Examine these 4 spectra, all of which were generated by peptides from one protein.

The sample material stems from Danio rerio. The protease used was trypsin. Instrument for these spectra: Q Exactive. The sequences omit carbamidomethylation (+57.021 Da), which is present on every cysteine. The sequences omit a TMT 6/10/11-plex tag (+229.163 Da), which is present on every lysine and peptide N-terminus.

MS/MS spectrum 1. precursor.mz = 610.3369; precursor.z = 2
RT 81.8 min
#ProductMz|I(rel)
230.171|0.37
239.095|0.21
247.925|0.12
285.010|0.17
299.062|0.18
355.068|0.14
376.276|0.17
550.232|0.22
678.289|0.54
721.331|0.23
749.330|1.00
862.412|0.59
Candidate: CCAGAIIIL (prob. 99%)
Marked peaks: 550.232: b2, 678.289: b4, 749.330: b5, 862.412: b6, 721.331: a5, 230.171: cleaved tag

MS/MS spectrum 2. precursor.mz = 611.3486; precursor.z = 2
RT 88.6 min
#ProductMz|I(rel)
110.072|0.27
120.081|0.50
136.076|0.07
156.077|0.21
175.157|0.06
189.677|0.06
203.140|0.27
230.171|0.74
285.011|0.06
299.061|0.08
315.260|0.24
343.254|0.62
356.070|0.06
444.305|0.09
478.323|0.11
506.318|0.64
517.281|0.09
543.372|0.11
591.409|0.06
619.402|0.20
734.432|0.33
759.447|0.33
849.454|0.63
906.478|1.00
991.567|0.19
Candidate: IYIDDGLLA (prob. 99%)
Marked peaks: 203.140: y2, 343.254: b1, 506.318: b2, 619.402: b3, 734.432: b4, 849.454: b5, 906.478: b6, 315.260: a1, 478.323: a2, 591.409: a3, 136.076: Y immonium, 230.171: cleaved tag

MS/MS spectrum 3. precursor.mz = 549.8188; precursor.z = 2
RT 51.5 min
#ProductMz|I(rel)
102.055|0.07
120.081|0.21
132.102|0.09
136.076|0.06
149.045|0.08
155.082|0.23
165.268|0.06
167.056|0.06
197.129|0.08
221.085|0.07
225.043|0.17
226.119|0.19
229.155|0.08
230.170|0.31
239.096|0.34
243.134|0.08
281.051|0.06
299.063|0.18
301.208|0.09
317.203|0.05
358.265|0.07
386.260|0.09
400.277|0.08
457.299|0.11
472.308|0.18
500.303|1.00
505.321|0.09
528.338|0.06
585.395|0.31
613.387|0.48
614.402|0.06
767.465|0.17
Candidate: GVNLPGAEL (prob. 98%)
Marked peaks: 132.102: y1, 386.260: b2, 500.303: b3, 613.387: b4, 767.465: b6, 243.134: y2-18, 358.265: a2, 472.308: a3, 585.395: a4, 155.082: internal PG, 226.119: internal PGA, 102.055: E immonium, 230.170: cleaved tag

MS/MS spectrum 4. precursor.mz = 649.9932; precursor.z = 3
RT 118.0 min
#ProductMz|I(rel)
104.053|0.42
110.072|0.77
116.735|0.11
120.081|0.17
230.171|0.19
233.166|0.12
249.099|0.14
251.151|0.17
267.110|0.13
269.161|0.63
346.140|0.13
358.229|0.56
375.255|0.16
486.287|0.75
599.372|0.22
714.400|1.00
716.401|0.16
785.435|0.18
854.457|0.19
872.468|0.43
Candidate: QQLDASMADTFLEHL (prob. 99%)
Marked peaks: 269.161: y2, 358.229: b1, 486.287: b2, 599.372: b3, 714.400: b4, 785.435: b5, 872.468: b6, 251.151: y2-18, 854.457: b6-18, 249.099: internal EH-18, 267.110: internal EH, 104.053: M immonium, 110.072: H immonium, 120.081: F immonium, 230.171: cleaved tag

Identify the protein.
Pyruvate kinase (pklr, Q7SXK3).

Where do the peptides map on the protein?
QQLDASMADTFLEHL (22-36), IYIDDGLLA (180-188), GVNLPGAEL (214-222), CCAGAIIIL (430-438).

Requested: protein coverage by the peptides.
42 of its 538 residues (8%).